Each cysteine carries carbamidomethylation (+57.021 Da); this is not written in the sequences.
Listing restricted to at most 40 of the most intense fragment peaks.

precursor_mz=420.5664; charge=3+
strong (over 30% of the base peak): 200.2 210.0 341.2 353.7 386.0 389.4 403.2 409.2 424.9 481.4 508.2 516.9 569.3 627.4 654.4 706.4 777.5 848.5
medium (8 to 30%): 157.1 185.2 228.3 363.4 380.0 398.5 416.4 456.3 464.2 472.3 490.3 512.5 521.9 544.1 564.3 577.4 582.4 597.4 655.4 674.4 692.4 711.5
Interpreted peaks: 341.2 y3 +HGK, 456.3 y4 +D, 569.3 y5 +I, 706.4 y6 +H, 353.7 y6++, 777.5 y7 +A, 389.4 y7++, 848.5 y8 +A, 424.9 y8++, 481.4 y9++ +I, 516.9 y10++ +A, 228.3 b2 +NI, 403.2 b8++, 472.3 y9-H2O++, 564.3 y11-H2O++, 674.4 b7-NH3, 200.2 a2
Likeliest peptide: NIAIAAHIDHGK, very strong
Calculated monoisotopic mass: 1258.6782 Da | Intensity explained: 54% | Backbone bonds with an ion: 8 of 11 | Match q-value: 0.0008

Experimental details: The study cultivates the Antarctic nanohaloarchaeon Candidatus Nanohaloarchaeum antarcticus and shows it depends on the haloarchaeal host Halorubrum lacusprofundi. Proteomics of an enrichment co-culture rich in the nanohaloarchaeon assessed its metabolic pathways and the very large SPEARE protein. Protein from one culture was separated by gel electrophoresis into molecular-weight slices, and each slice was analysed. Sample conditions: run type: fraction series; organism: Candidatus Nanohaloarchaeum antarcticus with Halorubrum lacusprofundi (enrichment co-culture); material: cells (whole cell protein extract); extract: SDS-PAGE gel slice, in-gel trypsin digest; fraction: gel slice 95-175 kDa. The sample was digested using trypsin. Acquisition was done on Orbitrap Fusion Lumos. Fragments were measured at unit resolution, so match them within 0.5 m/z.